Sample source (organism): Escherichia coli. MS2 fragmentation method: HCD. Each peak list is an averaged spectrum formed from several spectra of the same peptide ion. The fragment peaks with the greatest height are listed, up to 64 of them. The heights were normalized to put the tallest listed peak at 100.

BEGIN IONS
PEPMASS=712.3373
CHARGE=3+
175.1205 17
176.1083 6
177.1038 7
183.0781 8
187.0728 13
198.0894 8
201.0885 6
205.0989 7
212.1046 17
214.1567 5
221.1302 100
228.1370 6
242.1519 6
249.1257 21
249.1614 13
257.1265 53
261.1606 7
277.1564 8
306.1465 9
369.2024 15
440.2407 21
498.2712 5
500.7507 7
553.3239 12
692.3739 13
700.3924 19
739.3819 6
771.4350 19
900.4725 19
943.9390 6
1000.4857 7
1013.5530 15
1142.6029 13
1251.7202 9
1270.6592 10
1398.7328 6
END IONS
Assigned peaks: 175.1205 -> y1, 369.2024 -> y2, 440.2407 -> y3, 553.3239 -> y4, 700.3924 -> y5, 771.4350 -> y6, 900.4725 -> y7, 1013.5530 -> y8, 1142.6029 -> y9, 1270.6592 -> y10, 1398.7328 -> y11, 943.9390 -> y16++, 249.1257 -> b2, 306.1465 -> b3, 498.2712 -> y8-H2O++, 221.1302 -> a2, 177.1038 -> internal FG-CO, 183.0781 -> internal EA-H2O, 187.0728 -> internal GE, 201.0885 -> internal EA, 205.0989 -> internal FG, 257.1265 -> internal QQ, 261.1606 -> internal FL
Sequence: TFGEAAC[Carbamidomethyl]QQELEAFLAH[Carbamidomethyl]R (confidence 99%)
Calculated monoisotopic mass: 2133.9902 Da
Explained intensity: 79%
From protein: Adenosine deaminase (add, P22333)
Protein positions: 143-160
Taxon: Escherichia coli
Residues the ladder does not order: T1-F2, E4-C7